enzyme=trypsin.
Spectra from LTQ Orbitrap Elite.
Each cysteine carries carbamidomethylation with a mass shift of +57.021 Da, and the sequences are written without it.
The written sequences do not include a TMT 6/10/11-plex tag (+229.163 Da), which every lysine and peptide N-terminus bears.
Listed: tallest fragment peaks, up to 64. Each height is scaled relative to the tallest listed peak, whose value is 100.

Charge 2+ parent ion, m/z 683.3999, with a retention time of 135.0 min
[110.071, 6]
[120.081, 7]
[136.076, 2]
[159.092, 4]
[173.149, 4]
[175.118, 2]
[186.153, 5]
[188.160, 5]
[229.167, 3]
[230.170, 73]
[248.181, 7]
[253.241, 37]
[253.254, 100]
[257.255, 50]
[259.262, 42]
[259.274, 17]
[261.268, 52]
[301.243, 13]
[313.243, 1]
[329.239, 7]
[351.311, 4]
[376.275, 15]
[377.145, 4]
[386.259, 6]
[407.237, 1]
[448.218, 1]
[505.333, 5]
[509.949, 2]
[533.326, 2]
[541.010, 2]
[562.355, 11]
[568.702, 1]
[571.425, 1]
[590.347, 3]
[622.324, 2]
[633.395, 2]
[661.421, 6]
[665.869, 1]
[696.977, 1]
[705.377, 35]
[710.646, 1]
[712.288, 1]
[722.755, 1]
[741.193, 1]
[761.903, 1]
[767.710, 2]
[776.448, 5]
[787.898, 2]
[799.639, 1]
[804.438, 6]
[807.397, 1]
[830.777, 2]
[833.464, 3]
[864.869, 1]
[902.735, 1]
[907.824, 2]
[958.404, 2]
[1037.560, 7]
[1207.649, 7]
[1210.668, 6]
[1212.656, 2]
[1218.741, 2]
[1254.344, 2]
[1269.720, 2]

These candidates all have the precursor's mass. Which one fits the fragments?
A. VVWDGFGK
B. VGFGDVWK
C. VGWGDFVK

It is B, VGFGDVWK.

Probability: 99%
Peak assignments:
  230.170 intact tag
  705.377 b5
  376.275 y1
  301.243 a1
  562.355 y2
  329.239 b1
  1037.560 y7
  120.081 imm(F)
  804.438 b6
  661.421 y3
  386.259 b2
  505.333 a3
  776.448 y4
  159.092 imm(W)
  377.145 internal-GFGD
  590.347 b4
  833.464 y5
  533.326 b3